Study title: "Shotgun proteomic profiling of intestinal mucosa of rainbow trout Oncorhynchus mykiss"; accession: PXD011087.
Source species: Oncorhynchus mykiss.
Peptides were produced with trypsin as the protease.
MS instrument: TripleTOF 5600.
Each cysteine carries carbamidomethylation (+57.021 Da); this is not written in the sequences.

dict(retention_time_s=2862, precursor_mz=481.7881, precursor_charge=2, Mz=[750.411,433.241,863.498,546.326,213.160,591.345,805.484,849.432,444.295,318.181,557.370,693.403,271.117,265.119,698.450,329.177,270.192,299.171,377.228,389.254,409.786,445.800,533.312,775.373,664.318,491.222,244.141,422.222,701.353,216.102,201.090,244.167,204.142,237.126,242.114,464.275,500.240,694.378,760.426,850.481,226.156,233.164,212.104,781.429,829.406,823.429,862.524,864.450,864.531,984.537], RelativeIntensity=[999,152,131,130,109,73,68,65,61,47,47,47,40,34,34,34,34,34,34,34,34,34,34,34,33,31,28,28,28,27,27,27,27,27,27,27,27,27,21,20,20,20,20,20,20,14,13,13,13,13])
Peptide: VLGFISQAK
ID confidence: confident
Close rivals: none in contention
Molecular formula: C45H75N11O12
Theoretical neutral mass: 961.5597 Da
Precursor mass error: +2.1 ppm
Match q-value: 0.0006
Stretches of unproven order: G3-F4, S6-K9
Fragment ions:
213.160	b2
318.181	int. LGF
433.241	y4
546.326	y5
750.411	y7
863.498	y8